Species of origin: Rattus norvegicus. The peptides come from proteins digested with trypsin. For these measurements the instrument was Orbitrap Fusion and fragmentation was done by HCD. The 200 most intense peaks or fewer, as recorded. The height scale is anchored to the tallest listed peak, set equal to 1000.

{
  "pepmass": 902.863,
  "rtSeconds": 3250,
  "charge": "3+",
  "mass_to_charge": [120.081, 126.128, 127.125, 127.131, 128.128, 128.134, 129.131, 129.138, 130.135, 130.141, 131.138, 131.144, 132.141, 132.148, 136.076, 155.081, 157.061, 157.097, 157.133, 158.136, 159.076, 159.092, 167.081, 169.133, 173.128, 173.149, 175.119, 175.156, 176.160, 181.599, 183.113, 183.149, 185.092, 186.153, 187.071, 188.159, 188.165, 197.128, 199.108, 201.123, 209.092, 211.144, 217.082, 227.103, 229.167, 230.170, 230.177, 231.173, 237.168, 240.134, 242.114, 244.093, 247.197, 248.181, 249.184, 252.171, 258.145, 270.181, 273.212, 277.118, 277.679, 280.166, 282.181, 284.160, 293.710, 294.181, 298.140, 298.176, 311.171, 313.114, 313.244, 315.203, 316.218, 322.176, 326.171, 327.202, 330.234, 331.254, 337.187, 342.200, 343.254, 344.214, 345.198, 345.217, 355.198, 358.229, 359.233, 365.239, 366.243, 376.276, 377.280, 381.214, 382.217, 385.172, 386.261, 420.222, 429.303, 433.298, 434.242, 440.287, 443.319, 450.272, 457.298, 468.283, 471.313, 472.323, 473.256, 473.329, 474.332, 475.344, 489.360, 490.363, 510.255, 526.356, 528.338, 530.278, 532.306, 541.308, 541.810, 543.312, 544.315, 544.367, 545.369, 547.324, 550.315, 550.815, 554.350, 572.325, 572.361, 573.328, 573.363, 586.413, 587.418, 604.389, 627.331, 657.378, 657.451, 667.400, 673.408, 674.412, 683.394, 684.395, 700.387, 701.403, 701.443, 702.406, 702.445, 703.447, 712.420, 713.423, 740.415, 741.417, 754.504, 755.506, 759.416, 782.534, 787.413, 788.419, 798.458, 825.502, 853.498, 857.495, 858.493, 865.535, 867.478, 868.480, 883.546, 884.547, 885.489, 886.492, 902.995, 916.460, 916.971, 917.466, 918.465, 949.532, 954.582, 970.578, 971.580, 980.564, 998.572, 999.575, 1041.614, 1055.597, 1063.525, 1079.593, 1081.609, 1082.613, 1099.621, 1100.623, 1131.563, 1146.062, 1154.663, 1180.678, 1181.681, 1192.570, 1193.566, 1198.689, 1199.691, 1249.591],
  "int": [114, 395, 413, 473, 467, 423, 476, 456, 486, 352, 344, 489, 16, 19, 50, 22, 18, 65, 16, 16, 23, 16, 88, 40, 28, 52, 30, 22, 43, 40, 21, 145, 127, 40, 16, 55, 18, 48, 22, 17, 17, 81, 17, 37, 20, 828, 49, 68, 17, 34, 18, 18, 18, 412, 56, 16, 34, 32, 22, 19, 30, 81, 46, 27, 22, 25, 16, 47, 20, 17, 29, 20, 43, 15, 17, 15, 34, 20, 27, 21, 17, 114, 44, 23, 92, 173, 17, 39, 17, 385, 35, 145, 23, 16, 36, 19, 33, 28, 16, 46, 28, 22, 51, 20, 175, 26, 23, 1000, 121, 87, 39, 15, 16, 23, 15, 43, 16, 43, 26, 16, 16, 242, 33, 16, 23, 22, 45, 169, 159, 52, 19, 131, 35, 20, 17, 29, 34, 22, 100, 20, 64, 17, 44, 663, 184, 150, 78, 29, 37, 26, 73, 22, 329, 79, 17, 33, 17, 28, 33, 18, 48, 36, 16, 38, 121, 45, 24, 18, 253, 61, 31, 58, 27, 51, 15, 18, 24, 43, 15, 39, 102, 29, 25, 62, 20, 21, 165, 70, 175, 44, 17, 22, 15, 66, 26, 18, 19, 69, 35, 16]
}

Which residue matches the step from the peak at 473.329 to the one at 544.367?
Delta = 71.038; match: alanine (A) (residue mass 71.037).

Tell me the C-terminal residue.
Lysine (K)

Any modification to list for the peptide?
Yes, it is modified: a TMT 6/10/11-plex tag on the N-terminus and a TMT 6/10/11-plex tag on K22.

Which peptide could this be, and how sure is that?
[TMT6plex]-QITEPSITVPSIGLSAEPLAPK[TMT6plex] (prob. 99%)

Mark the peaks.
{"376.276": "y1 +K[TMT6plex]", "473.329": "y2 +P", "237.168": "y2++", "544.367": "y3 +A", "657.451": "y4 +L", "754.504": "y5 +P", "883.546": "y6 +E", "954.582": "y7 +A", "1041.614": "y8 +S", "358.229": "b1 +[TMT6plex]-Q", "471.313": "b2 +I", "572.361": "b3 +T", "701.403": "b4 +E", "798.458": "b5 +P", "885.489": "b6 +S", "998.572": "b7 +I", "1099.621": "b8 +T", "1198.689": "b9 +V", "526.356": "y3-H2O", "865.535": "y6-H2O", "554.350": "b3-H2O", "683.394": "b4-H2O", "867.478": "b6-H2O", "980.564": "b7-H2O", "1081.609": "b8-H2O", "1180.678": "b9-H2O", "330.234": "a1", "443.319": "a2", "673.408": "a4", "857.495": "a6", "970.578": "a7", "157.097": "int. PS-CO", "159.076": "int. SA", "167.081": "int. PS-H2O", "169.133": "int. VP-CO", "173.128": "int. SI-CO", "183.113": "int. SI-H2O", "183.149": "int. PL-CO", "185.092": "int. PS", "197.128": "int. VP", "199.108": "int. EP-CO", "201.123": "int. SI", "209.092": "int. EP-H2O", "211.144": "int. PL", "227.103": "int. EP", "240.134": "int. SIG-H2O", "258.145": "int. SIG", "280.166": "int. PSI-H2O", "282.181": "int. PLA", "284.160": "int. VPS", "298.140": "int. AEP", "298.176": "int. PSI", "355.198": "int. PSIG", "385.172": "int. SAEP", "468.283": "int. PSIGL", "230.170": "whole tag", "126.128": "reporter ion", "127.125": "reporter ion", "127.131": "reporter ion", "128.128": "reporter ion", "128.134": "reporter ion", "129.131": "reporter ion", "129.138": "reporter ion", "130.135": "reporter ion", "130.141": "reporter ion", "131.138": "reporter ion", "131.144": "reporter ion", "132.141": "reporter ion isotope", "132.148": "reporter ion isotope", "231.173": "whole tag isotope", "359.233": "b1 isotope", "377.280": "y1 isotope", "474.332": "y2 isotope", "545.369": "y3 isotope", "573.363": "b3 isotope", "674.412": "a4 isotope", "684.395": "b4-H2O isotope", "702.406": "b4 isotope", "755.506": "y5 isotope", "858.493": "a6 isotope", "868.480": "b6-H2O isotope", "884.547": "y6 isotope", "886.492": "b6 isotope", "971.580": "a7 isotope", "999.575": "b7 isotope", "1082.613": "b8-H2O isotope", "1100.623": "b8 isotope", "1181.681": "b9-H2O isotope", "1199.691": "b9 isotope"}

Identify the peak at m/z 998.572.
m/z 998.572 is identified as b7, representing the first 7 residues (QITEPSI), charge 1+.

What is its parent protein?
Microtubule-associated protein 2 (Map2, P15146), residues 239 to 260.

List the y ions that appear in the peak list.
y1, y2, y3, y4, y5, y6, y7 and y8.

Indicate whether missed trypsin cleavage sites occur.
None.